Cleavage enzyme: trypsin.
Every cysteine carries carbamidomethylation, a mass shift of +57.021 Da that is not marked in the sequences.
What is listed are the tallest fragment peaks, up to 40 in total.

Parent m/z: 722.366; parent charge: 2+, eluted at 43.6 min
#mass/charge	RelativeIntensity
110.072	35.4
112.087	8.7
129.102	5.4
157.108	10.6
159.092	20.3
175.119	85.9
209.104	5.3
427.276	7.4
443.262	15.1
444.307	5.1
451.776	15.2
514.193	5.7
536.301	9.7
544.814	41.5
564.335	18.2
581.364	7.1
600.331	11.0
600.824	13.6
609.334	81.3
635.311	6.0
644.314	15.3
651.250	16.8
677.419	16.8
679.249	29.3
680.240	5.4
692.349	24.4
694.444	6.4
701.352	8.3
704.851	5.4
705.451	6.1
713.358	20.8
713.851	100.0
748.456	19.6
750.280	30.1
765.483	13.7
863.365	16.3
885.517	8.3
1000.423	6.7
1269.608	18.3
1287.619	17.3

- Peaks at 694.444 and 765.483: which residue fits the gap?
  The difference is 71.039, which corresponds to alanine (A), residue mass 71.037.

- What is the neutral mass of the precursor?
  First m/z − 1.00728, then × 2: 1442.717 Da.

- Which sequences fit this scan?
  - (pyro)-QDEWHALHLRR: confident, 99%

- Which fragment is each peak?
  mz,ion
175.12,y(1)
444.31,y(3)
581.36,y(4)
694.44,y(5)
765.48,y(6)
451.78,y(7)++
544.81,y(8)++
609.33,y(9)++
679.25,b(5)
750.28,b(6)
863.37,b(7)
1000.42,b(8)
1269.61,b(10)
635.31,b(10)++
157.11,y(1)-H2O
427.28,y(3)-NH3
564.34,y(4)-NH3
677.42,y(5)-NH3
748.46,y(6)-NH3
885.52,y(7)-NH3
443.26,y(7)-NH3++
536.30,y(8)-NH3++
600.33,y(9)-H2O++
600.82,y(9)-NH3++
651.25,a(5)
713.36,parent-H2O++
713.85,parent-NH3++
209.10,internal-HA
110.07,Imm-H
112.09,Imm-R-NH3
159.09,Imm-W

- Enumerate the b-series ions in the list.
  b5, b6, b7, b8 and b10.

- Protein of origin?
  Transmembrane protein 178B (Tmem178b, A0A5F8MQ13, Mus musculus), residues 159 to 169.